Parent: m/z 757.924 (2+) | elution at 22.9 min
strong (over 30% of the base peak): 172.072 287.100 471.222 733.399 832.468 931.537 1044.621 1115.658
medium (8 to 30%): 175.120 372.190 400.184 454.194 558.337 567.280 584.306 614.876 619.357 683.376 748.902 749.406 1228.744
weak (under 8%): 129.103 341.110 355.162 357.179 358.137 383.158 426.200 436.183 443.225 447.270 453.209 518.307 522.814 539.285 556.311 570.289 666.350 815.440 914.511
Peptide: NGDIALVVNTASGKR [0.99]
Modifications: none
Matched intensity: 93%
Bonds covered: 11 of 14
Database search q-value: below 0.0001
Taxon: Nitratidesulfovibrio vulgaris
Fragment ions:
172.072 → b2
175.120 → y1
287.100 → b3
357.179 → int GDIA
372.190 → a4
383.158 → b4-NH3
400.184 → b4
443.225 → a5
447.270 → y4
453.209 → b5-H2O
454.194 → b5-NH3
471.222 → b5
518.307 → y5
522.814 → y10++
556.311 → a6
558.337 → y11++
567.280 → b6-NH3
584.306 → b6
614.876 → y12++
619.357 → y6
666.350 → b7-NH3
683.376 → b7
733.399 → y7
749.406 → parent-NH3++
815.440 → y8-NH3
832.468 → y8
914.511 → y9-NH3
931.537 → y9
1044.621 → y10
1115.658 → y11
1228.744 → y12

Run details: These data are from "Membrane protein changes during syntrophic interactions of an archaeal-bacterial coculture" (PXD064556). Organisms in this study: Nitratidesulfovibrio vulgaris str. Hildenborough and Methanococcus maripaludis S2. Sample details: material: whole cells; medium: CCMA medium, anaerobic, 37 °C; time: stationary phase. Digestion of the proteins employed trypsin. MS instrument: Orbitrap Exploris 480 | fragmentation: HCD.